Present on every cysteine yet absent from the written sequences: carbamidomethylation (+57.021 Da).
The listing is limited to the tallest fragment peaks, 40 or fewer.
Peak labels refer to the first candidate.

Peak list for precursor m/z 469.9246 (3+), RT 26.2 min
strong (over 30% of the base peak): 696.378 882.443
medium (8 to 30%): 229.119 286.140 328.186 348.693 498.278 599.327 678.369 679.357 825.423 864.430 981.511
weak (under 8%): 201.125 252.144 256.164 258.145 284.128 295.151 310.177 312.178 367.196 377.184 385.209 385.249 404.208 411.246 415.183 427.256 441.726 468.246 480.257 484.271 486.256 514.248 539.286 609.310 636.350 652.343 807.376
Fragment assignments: {"312.178": "y2 +HR", "411.246": "y3 +V", "498.278": "y4 +S", "599.327": "y5 +T", "696.378": "y6 +P", "348.693": "y6^2", "825.423": "y7 +E", "882.443": "y8 +G", "441.726": "y8^2", "981.511": "y9 +V", "328.186": "b3 +VVE", "427.256": "b4 +V", "295.151": "y2-NH3", "678.369": "y6-H2O", "679.357": "y6-NH3", "404.208": "y7-H2O^2", "864.430": "y8-H2O", "310.177": "b3-H2O", "201.125": "int(VE-CO)", "229.119": "int(VE)", "256.164": "int(VVG)", "286.140": "int(VGE)", "385.209": "int(EVVG)", "415.183": "int(EPTS)"}
Peptide candidates:
- VVEVVGEPTSVHR (confidence 98%)
PTMs: none; Explained intensity: 87%; Residues the ladder does not order: V1-E3, H12-R13

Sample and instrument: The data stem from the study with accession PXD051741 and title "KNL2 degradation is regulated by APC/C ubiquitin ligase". Organism: Arabidopsis thaliana. The protease here was trypsin. Acquired on maXis.